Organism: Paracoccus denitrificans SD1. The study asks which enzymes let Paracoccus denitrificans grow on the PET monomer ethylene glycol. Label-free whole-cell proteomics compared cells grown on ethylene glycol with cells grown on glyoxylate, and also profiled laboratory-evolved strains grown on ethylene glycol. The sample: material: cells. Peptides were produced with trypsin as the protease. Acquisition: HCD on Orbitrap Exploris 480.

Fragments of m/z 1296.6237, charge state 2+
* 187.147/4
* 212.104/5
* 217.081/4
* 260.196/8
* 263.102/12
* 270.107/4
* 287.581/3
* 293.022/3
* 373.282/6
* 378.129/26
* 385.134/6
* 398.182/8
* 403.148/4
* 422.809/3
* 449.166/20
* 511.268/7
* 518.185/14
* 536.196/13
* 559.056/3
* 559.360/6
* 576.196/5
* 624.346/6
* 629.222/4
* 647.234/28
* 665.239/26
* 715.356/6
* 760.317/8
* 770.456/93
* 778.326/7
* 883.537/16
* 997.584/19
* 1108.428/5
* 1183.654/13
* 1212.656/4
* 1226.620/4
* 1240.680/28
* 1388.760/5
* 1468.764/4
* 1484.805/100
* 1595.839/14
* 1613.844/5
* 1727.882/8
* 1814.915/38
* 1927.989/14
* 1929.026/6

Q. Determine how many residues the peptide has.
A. 22 amino acid residues.

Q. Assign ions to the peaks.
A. 260.20 = y2 +LK; 373.28 = y3 +L; 559.36 = y4 +W; 770.46 = y6 +PN; 883.54 = y7 +L; 997.58 = y8 +N; 1183.65 = y9 +W; 1240.68 = y10 +G; 1484.81 = y12 +PF; 1727.88 = y14 +DQ; 1814.92 = y15 +S; 1927.99 = y16 +I; 263.10 = b2 +DF; 378.13 = b3 +D; 449.17 = b4 +A; 536.20 = b5 +S; 665.24 = b6 +E; 778.33 = b7 +I; 1108.43 = b10 +SDQ; 1595.84 = y13-NH3; 518.19 = b5-H2O; 647.23 = b6-H2O; 760.32 = b7-H2O; 212.10 = internal PN; 217.08 = internal SE; 398.18 = internal PNW; 403.15 = internal DASE; 511.27 = internal WNLP; 624.35 = internal PNWLL; 715.36 = internal PFGWNL

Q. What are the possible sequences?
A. DFDASEISDQPFGWNLPNWLLK (prob. 99%)

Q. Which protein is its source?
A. Ubiquinone biosynthesis hydroxylase, UbiH/UbiF/VisC/COQ6 family (Pden_3942, A1B914), residues 99 to 120.

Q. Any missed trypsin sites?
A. None were missed.

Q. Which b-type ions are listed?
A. b2, b3, b4, b5, b6, b7 and b10.

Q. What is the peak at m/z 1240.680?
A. The annotation at m/z 1240.680 is y10, which stands for the last 10 residues (GWNLPNWLLK), charge 1+.